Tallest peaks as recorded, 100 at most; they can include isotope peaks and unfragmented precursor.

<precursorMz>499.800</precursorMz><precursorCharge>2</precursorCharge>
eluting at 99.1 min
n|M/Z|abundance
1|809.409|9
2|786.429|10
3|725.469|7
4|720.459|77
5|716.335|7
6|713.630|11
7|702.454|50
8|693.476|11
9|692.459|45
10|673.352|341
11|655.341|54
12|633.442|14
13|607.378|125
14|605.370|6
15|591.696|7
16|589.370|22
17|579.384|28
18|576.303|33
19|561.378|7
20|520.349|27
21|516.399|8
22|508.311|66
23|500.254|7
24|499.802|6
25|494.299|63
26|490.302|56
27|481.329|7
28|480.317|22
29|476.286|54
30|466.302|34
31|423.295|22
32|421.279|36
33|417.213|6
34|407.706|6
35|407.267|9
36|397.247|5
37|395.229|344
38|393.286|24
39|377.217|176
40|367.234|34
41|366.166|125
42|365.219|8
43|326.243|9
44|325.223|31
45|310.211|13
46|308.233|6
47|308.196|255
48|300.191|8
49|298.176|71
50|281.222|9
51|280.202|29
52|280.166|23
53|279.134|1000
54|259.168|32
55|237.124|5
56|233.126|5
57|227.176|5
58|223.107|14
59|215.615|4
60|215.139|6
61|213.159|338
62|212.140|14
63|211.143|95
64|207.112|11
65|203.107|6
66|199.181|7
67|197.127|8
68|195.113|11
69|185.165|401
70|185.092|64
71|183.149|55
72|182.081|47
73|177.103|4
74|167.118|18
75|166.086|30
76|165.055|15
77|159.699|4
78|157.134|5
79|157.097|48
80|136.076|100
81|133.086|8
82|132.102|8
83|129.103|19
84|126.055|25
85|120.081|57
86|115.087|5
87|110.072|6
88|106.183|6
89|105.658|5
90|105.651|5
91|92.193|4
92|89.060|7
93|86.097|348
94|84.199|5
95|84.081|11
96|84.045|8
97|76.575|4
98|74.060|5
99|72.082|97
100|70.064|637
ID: VILPPLSPY (prob. 99%)
Bond coverage: 7 of 8; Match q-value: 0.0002; Protein: NADH dehydrogenase [ubiquinone] 1 alpha subcomplex subunit 3 (NDUFA3, O95167); Taxon: Homo sapiens; Neutral mass: 997.585 Da; Order not fixed by the main ion series: V1-I2
Ion assignments:
70.06: imm P
72.08: imm V
86.10: imm L/I
136.08: imm Y
157.10: internal-SP-CO
167.12: internal-PP-CO
182.08: y1
183.15: internal-LP-CO
185.09: internal-SP
185.17: a2
195.11: internal-PP
199.18: internal-IL-CO
211.14: internal-LP
213.16: b2
227.18: internal-IL
279.13: y2
280.17: internal-PLS-H2O
298.18: internal-PLS
308.20: internal-LPP
308.23: b3-H2O
326.24: b3
366.17: y3
395.23: internal-PPLS
421.28: internal-ILPP
423.30: b4
499.80: p^2+
520.35: b5
576.30: y5
655.34: y6-H2O
673.35: y6
702.45: b7-H2O
720.46: b7
786.43: y7

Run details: In terms of species, the sample is from Homo sapiens. Sample details: extract: MHC class I immunoprecipitated peptides. Which protease was used? None; the peptides were measured undigested. Instrument = orbitrap.